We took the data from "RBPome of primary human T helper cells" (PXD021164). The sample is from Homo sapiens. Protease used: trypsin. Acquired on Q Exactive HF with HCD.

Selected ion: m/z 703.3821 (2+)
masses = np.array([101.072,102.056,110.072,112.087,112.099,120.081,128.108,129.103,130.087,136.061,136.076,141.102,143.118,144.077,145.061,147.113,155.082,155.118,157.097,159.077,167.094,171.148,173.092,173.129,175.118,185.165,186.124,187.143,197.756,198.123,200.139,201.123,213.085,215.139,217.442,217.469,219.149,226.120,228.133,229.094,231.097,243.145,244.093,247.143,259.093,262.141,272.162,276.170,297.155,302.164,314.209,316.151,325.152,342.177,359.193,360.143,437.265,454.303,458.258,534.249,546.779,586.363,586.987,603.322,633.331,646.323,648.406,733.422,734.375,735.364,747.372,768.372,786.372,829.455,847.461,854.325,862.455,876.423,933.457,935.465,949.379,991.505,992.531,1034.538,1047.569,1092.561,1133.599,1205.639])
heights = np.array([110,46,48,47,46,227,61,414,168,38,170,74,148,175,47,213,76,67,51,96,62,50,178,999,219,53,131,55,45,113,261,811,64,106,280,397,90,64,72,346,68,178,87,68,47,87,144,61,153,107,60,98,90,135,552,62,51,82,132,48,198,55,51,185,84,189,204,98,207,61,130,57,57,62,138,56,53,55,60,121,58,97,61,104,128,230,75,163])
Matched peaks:
  147.113 y1 +K
  262.141 y2 +D
  359.193 y3 +P
  458.258 y4 +V
  586.363 y5 +K
  733.422 y6 +F
  862.455 y7 +E
  991.505 y8 +E
  1092.561 y9 +T
  546.779 y9++
  1205.639 y10 +I
  603.322 y10++
  201.123 b2 +TV
  314.209 b3 +I
  1047.569 b9
  129.103 y1-H2O
  130.087 y1-NH3
  173.129 a2
  102.056 immonium E
  120.081 immonium F
Plausible peptides:
1) TVITEEFKVPDK: 99%
PTMs: none; Error: -0.3 ppm; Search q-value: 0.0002; Protein's organism: Homo sapiens